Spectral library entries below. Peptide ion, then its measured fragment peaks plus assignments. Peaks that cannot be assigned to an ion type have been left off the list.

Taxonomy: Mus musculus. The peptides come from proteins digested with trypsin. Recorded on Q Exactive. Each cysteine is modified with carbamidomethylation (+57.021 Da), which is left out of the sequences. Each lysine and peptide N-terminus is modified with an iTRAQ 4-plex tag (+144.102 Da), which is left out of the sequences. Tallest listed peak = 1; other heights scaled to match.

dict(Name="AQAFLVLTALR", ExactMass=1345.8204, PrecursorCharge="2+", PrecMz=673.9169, mz=[101.071,120.081,145.108,158.092,175.119,188.152,216.146,316.209,342.213,344.205,387.246,415.242,534.315,562.311,573.371,774.461,785.523,932.596,1003.627,1131.691], intensity=[0.17,0.62,0.45,0.17,1.00,0.18,0.28,0.13,0.12,0.55,0.22,0.68,0.14,0.63,0.33,0.28,0.61,0.78,0.73,0.78], ann=["immonium Q","immonium F","intact tag","y1-NH3","y1","a1","b1","a2","y3-NH3","b2","a3","b3","a4","b4","y5","b6","y7","y8","y9","y10"])
ID confidence: very high, 99%

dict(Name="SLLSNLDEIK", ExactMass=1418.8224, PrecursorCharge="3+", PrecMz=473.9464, mz=[102.055,145.108,232.141,291.215,345.224,404.299,430.313,458.310,515.332,527.331,533.342,545.343,641.375,648.369,659.385], intensity=[0.06,0.11,0.07,0.35,1.00,0.15,0.04,0.13,0.08,0.09,0.07,0.03,0.06,0.07,0.13], ann=["immonium E","intact tag","b1","y1","b2","y2","a3","b3","y3-H2O","b4-H2O","y3","b4","b5-H2O","y4","b5"])
ID confidence: very high, 99%

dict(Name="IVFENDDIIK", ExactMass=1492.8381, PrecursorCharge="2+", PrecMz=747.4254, mz=[120.081,145.108,230.198,249.123,258.193,277.118,291.215,345.103,357.262,404.299,474.146,476.335,504.331,517.383,632.411,633.367,861.479,977.471,990.521,1137.591,1236.660], intensity=[0.20,0.57,0.15,0.05,0.36,0.04,1.00,0.07,0.24,0.55,0.05,0.07,0.10,0.26,0.16,0.08,0.12,0.14,0.08,0.13,0.08], ann=["immonium F","intact tag","a1","int FE-CO","b1","int FE","y1","int NDD","b2","y2","int ENDD","a3","b3","y3","y4","b4","y6","b7","y7","y8","y9"])
ID confidence: very high, 99%

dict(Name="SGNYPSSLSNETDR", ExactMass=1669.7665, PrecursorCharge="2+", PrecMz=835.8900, mz=[112.087,136.076,145.108,158.092,175.119,202.082,204.144,217.081,232.141,244.093,254.113,272.124,273.119,289.164,290.146,374.166,375.210,391.194,403.205,520.234,538.274,566.269,617.253,634.283,721.312,819.376,827.381,921.428,1008.456,1087.500,1105.511,1268.572,1439.641], intensity=[0.04,0.04,0.21,0.09,0.69,0.03,0.10,0.03,0.16,0.03,0.09,0.08,0.04,0.05,0.07,0.05,0.31,0.11,1.00,0.03,0.58,0.41,0.06,0.05,0.13,0.03,0.04,0.08,0.13,0.12,0.71,0.10,0.07], ann=["immonium R-NH3","immonium Y","intact tag","y1-NH3","y1","int SN","a1","int TD","b1","int NE","int PSS-H2O","int PSS","y2-NH3","b2","y2","y3-NH3","a3","y3","b3","y4","a4","b4","y5-NH3","y5","y6","b7-H2O","p-NH3++","y8","y9","y10-H2O","y10","y11","y13"])
ID confidence: very high, 99%